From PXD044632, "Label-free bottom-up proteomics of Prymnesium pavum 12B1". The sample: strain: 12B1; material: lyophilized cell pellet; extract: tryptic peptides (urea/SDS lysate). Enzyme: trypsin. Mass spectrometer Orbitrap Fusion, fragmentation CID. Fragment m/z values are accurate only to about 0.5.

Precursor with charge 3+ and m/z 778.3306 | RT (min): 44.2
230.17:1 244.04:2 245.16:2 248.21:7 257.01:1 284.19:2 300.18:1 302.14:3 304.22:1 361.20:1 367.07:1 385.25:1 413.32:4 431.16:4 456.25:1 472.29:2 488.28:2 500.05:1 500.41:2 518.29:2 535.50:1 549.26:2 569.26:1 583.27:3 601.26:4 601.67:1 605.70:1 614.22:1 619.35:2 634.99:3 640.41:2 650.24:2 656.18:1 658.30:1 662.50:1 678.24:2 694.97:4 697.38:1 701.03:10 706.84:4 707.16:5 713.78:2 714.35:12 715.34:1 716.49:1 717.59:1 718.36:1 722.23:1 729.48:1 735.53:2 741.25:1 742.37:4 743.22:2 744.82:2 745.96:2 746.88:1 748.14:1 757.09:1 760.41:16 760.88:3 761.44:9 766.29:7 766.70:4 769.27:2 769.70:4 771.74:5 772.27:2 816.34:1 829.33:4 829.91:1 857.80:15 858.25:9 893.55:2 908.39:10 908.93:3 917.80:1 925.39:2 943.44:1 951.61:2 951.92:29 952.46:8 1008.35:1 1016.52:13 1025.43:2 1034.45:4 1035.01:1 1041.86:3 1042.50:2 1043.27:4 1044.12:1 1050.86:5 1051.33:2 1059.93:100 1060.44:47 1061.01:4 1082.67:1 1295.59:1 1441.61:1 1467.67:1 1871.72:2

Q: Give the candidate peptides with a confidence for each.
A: TLSESTGDGSSSTDDSKEWDTK 99%

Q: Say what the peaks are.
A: 248.21 = y2, 302.14 = b3, 413.32 = b4-H2O, 431.16 = b4, 601.26 = b6-H2O, 634.99 = y18³⁺, 701.03 = y20-H2O³⁺, 707.16 = y20³⁺, 744.82 = y21³⁺, 771.74 = y14²⁺, 829.33 = y15²⁺, 857.80 = y16²⁺, 908.39 = y17²⁺, 951.92 = y18²⁺, 1016.52 = y19²⁺, 1034.45 = b20-H2O²⁺, 1050.86 = y20-H2O²⁺, 1059.93 = y20²⁺

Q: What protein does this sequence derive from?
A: Bestrophin homolog (AB1Y20_003327, A0AB34JB94), residues 647 to 668.